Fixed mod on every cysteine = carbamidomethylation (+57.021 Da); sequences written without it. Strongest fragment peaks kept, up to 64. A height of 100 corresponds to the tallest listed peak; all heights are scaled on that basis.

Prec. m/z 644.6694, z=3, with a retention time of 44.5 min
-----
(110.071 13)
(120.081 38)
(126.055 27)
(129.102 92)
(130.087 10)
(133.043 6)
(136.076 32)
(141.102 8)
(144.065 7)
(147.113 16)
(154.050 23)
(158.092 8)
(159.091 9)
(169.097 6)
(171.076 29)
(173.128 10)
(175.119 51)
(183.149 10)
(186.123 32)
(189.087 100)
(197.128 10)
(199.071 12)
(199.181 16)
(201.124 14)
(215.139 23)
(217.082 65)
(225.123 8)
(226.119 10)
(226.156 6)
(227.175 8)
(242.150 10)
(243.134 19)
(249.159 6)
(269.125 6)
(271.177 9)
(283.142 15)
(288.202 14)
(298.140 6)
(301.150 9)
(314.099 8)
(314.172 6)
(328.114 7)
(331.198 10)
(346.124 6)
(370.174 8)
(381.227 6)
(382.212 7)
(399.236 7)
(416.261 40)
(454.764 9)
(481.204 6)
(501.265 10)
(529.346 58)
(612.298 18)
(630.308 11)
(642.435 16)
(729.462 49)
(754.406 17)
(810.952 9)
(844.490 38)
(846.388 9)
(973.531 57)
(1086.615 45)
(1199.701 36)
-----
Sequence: SEESDGKLIEDSLIQLR (prob. 0.99)
Modified residues: none
Elemental formula: C81H138N22O32
Theoretical neutral mass: 1930.9848 Da
Mass error: +0.8 ppm
Residues whose order the peaks leave open: S1-E2, S4-K7
Matched peaks: 158.092 (y1-17), 173.128 (int(SL-28)), 175.119 (y1), 186.123 (int(GK)), 189.087 (a2), 199.071 (b2-18), 199.181 (int(LI-28)), 201.124 (int(SL)), 215.139 (int(IE-28)), 217.082 (b2), 225.123 (int(IE-18)), 227.175 (int(LI)), 242.150 (int(IQ)), 243.134 (int(IE)), 271.177 (y2-17), 288.202 (y2), 301.150 (int(DGK)), 328.114 (b3-18), 346.124 (b3), 399.236 (y3-17), 416.261 (y3), 529.346 (y4), 642.435 (y5), 729.462 (y6), 844.490 (y7), 846.388 (b8), 973.531 (y8), 1086.615 (y9), 1199.701 (y10)

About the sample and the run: Recorded for this sample: run type: standard. The experiment used HCD for fragmentation. These are synthetic peptides, not a digest.